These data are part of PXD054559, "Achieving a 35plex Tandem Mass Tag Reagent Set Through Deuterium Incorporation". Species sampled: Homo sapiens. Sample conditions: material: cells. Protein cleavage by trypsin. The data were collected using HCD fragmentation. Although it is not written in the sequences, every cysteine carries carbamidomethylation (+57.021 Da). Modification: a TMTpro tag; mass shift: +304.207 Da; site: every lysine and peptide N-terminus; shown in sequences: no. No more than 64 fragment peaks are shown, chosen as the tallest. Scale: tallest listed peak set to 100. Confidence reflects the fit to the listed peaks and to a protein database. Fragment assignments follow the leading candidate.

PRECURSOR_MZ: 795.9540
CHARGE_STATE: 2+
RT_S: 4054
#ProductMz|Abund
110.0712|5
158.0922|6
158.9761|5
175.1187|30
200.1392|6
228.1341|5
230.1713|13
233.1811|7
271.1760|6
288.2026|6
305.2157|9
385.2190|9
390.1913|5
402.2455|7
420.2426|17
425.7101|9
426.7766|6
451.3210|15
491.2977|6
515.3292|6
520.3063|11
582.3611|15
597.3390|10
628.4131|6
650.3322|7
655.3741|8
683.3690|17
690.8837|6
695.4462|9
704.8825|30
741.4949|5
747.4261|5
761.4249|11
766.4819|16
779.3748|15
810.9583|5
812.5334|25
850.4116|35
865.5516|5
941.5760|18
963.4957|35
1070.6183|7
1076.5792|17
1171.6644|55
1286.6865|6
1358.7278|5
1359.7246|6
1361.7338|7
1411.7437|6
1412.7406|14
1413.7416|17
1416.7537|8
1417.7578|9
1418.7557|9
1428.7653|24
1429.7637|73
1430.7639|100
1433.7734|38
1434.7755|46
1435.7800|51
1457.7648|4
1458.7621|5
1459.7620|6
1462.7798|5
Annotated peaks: [(175.1187, "y1 +R"), (288.2026, "y2 +L"), (402.2455, "y3 +N"), (515.3292, "y4 +I"), (628.4131, "y5 +L"), (741.4949, "y6 +L"), (812.5334, "y7 +A"), (941.5760, "y8 +E"), (1070.6183, "y9 +E"), (1171.6644, "y10 +T"), (420.2426, "b1 +D"), (650.3322, "b3 +TE"), (779.3748, "b4 +E"), (850.4116, "b5 +A"), (963.4957, "b6 +L"), (1076.5792, "b7 +L"), (158.0922, "y1-NH3"), (271.1760, "y2-NH3"), (385.2190, "y3-NH3"), (1286.6865, "b9-NH3"), (305.2157, "cleaved tag")]
Call: DTEEALLINLR 99%
Formula: C63[13C]7H120N16[15N]2O23
Precursor mass error: -0.9 ppm
Share of listed intensity explained: 33%
Bond coverage: 10 of 10
From protein: Rapamycin-insensitive companion of mTOR (RICTOR, Q6R327)
Organism: Homo sapiens
Observed mass: 1589.893 Da
Order taken from the database: none